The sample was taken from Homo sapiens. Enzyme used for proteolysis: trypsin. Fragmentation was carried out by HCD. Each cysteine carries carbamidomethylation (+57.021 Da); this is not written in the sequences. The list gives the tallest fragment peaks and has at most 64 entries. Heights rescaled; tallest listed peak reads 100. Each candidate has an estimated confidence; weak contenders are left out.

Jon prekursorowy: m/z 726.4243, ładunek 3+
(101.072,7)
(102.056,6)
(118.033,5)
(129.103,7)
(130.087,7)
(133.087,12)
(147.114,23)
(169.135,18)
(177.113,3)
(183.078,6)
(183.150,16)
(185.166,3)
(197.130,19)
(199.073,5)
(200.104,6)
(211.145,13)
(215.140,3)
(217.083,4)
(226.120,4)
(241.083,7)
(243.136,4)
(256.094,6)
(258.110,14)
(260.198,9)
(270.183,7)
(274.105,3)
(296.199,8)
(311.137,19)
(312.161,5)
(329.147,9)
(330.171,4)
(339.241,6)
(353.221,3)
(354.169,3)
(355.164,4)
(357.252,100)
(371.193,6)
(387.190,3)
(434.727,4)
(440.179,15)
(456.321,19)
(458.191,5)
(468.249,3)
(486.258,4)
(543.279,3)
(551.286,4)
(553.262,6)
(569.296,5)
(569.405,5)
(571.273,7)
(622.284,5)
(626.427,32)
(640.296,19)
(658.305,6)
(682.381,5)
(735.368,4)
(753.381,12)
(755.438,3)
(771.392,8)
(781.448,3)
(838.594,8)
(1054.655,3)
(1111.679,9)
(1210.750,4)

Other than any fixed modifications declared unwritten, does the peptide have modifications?
Yes. Modification entry: deamidation on Q13.

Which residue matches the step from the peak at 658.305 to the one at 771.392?
Taking the difference yields 113.087, in agreement with leucine or isoleucine (L/I), residue mass 113.084.

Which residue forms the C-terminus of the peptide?
Lysine (K)

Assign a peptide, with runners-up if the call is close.
EAQELSLPVVGSQ[Deamidated]LVGLVPLK [0.99]

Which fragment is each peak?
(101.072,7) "Q immonium"
(102.056,6) "a1"
(118.033,5) "unassigned"
(129.103,7) "y1-18"
(130.087,7) "y1-17"
(133.087,12) "unassigned"
(147.114,23) "y1"
(169.135,18) "internal PV-28"
(177.113,3) "unassigned"
(183.078,6) "b2-18"
(183.150,16) "internal LP-28"
(185.166,3) "unassigned"
(197.130,19) "internal PV"
(199.073,5) "internal SQ[Deamidated]-18"
(200.104,6) "internal AQ"
(211.145,13) "internal LP"
(215.140,3) "internal EL-28"
(217.083,4) "internal SQ[Deamidated]"
(226.120,4) "unassigned"
(241.083,7) "unassigned"
(243.136,4) "internal EL"
(256.094,6) "internal GSQ[Deamidated]-18"
(258.110,14) "internal QE"
(260.198,9) "y2"
(270.183,7) "internal LVG"
(274.105,3) "internal GSQ[Deamidated]"
(296.199,8) "internal PVV"
(311.137,19) "b3-18"
(312.161,5) "unassigned"
(329.147,9) "b3"
(330.171,4) "unassigned"
(339.241,6) "y3-18"
(353.221,3) "internal PVVG"
(354.169,3) "unassigned"
(355.164,4) "unassigned"
(357.252,100) "y3"
(371.193,6) "internal QEL"
(387.190,3) "internal GSQ[Deamidated]L"
(434.727,4) "unassigned"
(440.179,15) "b4-18"
(456.321,19) "y4"
(458.191,5) "b4"
(468.249,3) "unassigned"
(486.258,4) "unassigned"
(543.279,3) "a5"
(551.286,4) "unassigned"
(553.262,6) "b5-18"
(569.296,5) "internal PVVGSQ[Deamidated]"
(569.405,5) "y5"
(571.273,7) "b5"
(622.284,5) "unassigned"
(626.427,32) "y6"
(640.296,19) "b6-18"
(658.305,6) "b6"
(682.381,5) "unassigned"
(735.368,4) "unassigned"
(753.381,12) "b7-18"
(755.438,3) "unassigned"
(771.392,8) "b7"
(781.448,3) "unassigned"
(838.594,8) "unassigned"
(1054.655,3) "y10"
(1111.679,9) "y11"
(1210.750,4) "y12"